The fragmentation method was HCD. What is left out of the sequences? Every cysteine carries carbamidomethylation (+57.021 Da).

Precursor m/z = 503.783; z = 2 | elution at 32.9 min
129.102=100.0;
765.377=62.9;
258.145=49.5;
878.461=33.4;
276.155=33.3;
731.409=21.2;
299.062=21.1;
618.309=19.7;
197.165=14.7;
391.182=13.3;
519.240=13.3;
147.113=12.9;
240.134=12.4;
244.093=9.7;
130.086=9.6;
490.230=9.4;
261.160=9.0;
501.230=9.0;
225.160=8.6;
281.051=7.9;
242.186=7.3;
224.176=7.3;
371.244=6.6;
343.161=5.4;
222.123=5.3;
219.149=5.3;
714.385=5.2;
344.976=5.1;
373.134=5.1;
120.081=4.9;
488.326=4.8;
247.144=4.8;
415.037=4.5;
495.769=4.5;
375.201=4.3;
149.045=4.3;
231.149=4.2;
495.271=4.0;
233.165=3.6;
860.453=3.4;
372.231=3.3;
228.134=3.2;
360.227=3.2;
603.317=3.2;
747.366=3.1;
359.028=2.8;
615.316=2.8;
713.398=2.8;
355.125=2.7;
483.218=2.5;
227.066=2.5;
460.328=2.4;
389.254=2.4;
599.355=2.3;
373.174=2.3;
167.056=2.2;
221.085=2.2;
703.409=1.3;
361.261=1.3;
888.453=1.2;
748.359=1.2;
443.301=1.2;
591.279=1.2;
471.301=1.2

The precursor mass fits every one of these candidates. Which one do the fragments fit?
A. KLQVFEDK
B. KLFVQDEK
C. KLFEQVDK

B. Matched fragment ions of the b and y series: 6 for A, 12 for B and 7 for C.

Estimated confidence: 99%
Fragment assignments: 120.08: imm(F), 129.10: y1-H2O, 130.09: y1-NH3, 147.11: y1, 219.15: internal FV-CO, 224.18: b2-H2O, 225.16: b2-NH3, 228.13: internal VQ, 233.17: internal LF-CO, 242.19: b2, 244.09: internal QD, 247.14: internal FV, 258.15: y2-H2O, 261.16: internal LF, 276.16: y2, 343.16: internal VQD, 355.13: internal QDE-H2O, 360.23: internal LFV, 361.26: a3, 371.24: b3-H2O, 372.23: b3-NH3, 373.13: internal QDE, 373.17: y3-H2O, 375.20: internal FVQ, 389.25: b3, 391.18: y3, 460.33: a4, 471.30: b4-NH3, 488.33: b4, 490.23: internal FVQD, 495.27: p-NH3^2, 495.77: p-NH3^2 M+1, 501.23: y4-H2O, 519.24: y4, 599.36: b5-NH3, 618.31: y5, 703.41: a6, 713.40: b6-H2O, 714.39: b6-NH3, 731.41: b6, 747.37: y6-H2O, 765.38: y6, 860.45: b7, 878.46: y7